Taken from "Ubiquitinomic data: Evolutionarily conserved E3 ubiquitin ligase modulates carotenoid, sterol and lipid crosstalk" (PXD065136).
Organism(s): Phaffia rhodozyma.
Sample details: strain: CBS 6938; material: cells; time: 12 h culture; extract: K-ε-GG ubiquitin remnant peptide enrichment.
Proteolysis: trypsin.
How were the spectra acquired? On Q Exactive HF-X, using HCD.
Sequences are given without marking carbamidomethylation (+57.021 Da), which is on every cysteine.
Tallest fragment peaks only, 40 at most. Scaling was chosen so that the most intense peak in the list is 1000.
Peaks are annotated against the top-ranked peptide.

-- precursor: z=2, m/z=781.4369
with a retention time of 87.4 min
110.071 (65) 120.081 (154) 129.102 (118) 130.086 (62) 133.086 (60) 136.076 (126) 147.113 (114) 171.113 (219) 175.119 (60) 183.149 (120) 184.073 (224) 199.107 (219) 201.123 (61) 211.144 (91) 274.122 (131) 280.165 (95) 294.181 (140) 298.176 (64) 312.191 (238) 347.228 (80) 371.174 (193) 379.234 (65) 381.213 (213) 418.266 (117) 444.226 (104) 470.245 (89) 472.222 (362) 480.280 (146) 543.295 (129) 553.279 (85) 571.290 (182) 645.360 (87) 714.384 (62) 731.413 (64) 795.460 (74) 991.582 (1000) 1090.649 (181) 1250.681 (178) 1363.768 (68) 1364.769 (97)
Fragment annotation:
- 147.113: y1
- 347.228: y3
- 418.266: y4
- 795.460: y7
- 991.582: y9
- 1090.649: y10
- 1250.681: y11
- 1363.768: y12
- 199.107: b2
- 312.191: b3
- 472.222: b4
- 571.290: b5
- 129.102: y1-H2O
- 130.086: y1-NH3
- 294.181: b3-H2O
- 553.279: b5-H2O
- 171.113: a2
- 444.226: a4
- 543.295: a5
- 183.149: int(PL-CO)
- 201.123: int(VT)
- 211.144: int(PL)
- 274.122: int(LC)
- 280.165: int(PVT-H2O)
- 298.176: int(PVT)
- 371.174: int(PLC)
- 470.245: int(PLCV)
- 645.360: int(PVTYLA)
- 136.076: immonium Y
- 1364.769: y12 isotope
Potential peptides:
- TPLCVPVTYLASLK - secure
Mods: only the fixed ones; Chemical formula: C72H120N16O20S; Bonds covered: 8 of 13; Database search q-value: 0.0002; Source protein: Predicted metal-dependent hydrolase (Beta-lactamase superfamily) (A0A0F7STE7); Location: 199-212; Organism: Phaffia rhodozyma; Observed mass: 1560.859 Da; Order taken from the database: T1-P2, P6-V7, T8-L10, S12-L13